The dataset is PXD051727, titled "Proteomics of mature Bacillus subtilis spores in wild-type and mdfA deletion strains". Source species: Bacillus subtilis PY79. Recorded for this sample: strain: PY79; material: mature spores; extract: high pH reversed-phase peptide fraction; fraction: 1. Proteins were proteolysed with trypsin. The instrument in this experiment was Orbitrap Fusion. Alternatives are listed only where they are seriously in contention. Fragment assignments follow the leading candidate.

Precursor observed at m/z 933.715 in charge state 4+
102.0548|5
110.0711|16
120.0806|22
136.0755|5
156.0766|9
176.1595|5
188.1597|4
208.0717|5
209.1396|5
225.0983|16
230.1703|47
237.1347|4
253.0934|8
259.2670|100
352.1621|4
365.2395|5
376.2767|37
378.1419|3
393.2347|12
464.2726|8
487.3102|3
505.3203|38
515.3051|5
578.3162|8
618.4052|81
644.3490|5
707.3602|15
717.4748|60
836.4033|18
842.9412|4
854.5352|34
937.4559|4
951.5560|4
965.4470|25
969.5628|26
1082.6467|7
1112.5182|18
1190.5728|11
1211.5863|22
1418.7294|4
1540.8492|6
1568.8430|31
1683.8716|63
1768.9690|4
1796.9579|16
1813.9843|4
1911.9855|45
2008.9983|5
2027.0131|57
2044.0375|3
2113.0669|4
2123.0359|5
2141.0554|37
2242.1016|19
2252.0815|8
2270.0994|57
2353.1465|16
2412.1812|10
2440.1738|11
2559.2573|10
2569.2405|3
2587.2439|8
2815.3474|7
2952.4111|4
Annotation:
376.2767,y1 +K[+229.1629]
505.3203,y2 +E
618.4052,y3 +L
717.4748,y4 +V
854.5352,y5 +H
393.2347,b1 +[+229.1629]-Y
464.2726,b2 +A
578.3162,b3 +N
707.3602,b4 +E
836.4033,b5 +E
965.4470,b6 +E
1112.5182,b7 +F
1211.5863,b8 +V
1568.8430,b9 +K[+229.1629]
1683.8716,b10 +D
1796.9579,b11 +L
1911.9855,b12 +D
2027.0131,b13 +D
2141.0554,b14 +N
2270.0994,b15 +E
487.3102,y2-H2O
951.5560,y6-NH3
2008.9983,b13-H2O
2123.0359,b14-H2O
2252.0815,b15-H2O
2353.1465,b16-CH4SO
2440.1738,b17-CH4SO
2587.2439,b18-CH4SO
365.2395,a1
937.4559,a6
1540.8492,a9
1768.9690,a11
2113.0669,a14
2242.1016,a15
209.1396,HV-CO internal
237.1347,HV internal
102.0548,immonium E
110.0711,immonium H
120.0806,immonium F
136.0755,immonium Y
230.1703,whole tag
Peptide call: [+229.1629]-YANEEEFVK[+229.1629]DLDDNEM[+15.9949]SFLNHVLEK[+229.1629]
Confidence in the match: very likely
Modified residues: a TMT 6/10/11-plex tag on the N-terminus, a TMT 6/10/11-plex tag on K9, oxidation on M16 and a TMT 6/10/11-plex tag on K25
Chemical formula: C157[13C]12H258N35[15N]3O54S
Intensity explained: 78%
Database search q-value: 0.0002
From protein: Sigma-G-dependent sporulation-specific SASP protein (csgA, P54379)
Residues: 33-57
Taxon: Bacillus subtilis
Observed mass: 3730.831 Da
Stretches of unproven order: M16-N20